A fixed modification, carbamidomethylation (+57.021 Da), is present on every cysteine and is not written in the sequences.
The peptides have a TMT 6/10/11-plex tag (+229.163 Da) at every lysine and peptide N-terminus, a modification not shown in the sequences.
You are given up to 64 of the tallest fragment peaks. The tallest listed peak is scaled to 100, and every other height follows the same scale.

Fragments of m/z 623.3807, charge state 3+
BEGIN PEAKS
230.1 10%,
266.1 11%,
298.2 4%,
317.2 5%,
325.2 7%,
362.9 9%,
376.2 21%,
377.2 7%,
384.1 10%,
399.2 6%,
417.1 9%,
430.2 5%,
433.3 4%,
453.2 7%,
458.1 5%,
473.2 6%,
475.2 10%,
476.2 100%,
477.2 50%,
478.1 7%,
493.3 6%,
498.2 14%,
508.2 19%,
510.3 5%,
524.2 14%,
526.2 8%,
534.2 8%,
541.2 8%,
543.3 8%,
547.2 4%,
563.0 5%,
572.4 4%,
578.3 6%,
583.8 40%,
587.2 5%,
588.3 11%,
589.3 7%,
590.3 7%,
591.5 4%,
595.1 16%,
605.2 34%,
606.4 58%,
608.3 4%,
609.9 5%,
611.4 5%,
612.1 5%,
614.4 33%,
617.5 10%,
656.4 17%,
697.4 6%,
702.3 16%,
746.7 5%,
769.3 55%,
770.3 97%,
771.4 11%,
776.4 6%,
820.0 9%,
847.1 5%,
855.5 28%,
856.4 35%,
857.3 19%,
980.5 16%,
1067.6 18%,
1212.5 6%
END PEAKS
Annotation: b_1 = 317.2; y_1 = 376.2; y_1+i = 377.2; b_2 = 430.2; y_2 = 475.2; b_3 = 543.3; b_8^2 = 583.8; y_3 = 588.3; precursor-H2O^3 = 617.5; b_4 = 656.4; b_10^2 = 697.4; y_4 = 702.3; y_11^2 = 776.4; y_8 = 1212.5
ID: SLLIPYLDNLVK plus a sodium ion in place of a proton (+21.982 Da), site not determined
Assignment confidence: 90%
Protein: Importin-5 (IPO5, O00410) | Position in protein: 476-487 | Species: Homo sapiens | Measured neutral mass: 1867.120 Da

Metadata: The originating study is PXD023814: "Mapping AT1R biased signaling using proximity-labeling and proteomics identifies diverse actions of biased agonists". The sample was taken from Homo sapiens. Recorded for this sample: material: cells (streptavidin-enriched proximity-labeled proteins); genotype: doxycycline-inducible AT1R-APEX overexpression; extract: biotin-streptavidin enrichment; method: TMT multiplexed labeling, Orbitrap. Protease for the digest: trypsin. How were the ions fragmented? By CID. The fragment scans are low resolution (about ±0.5 m/z).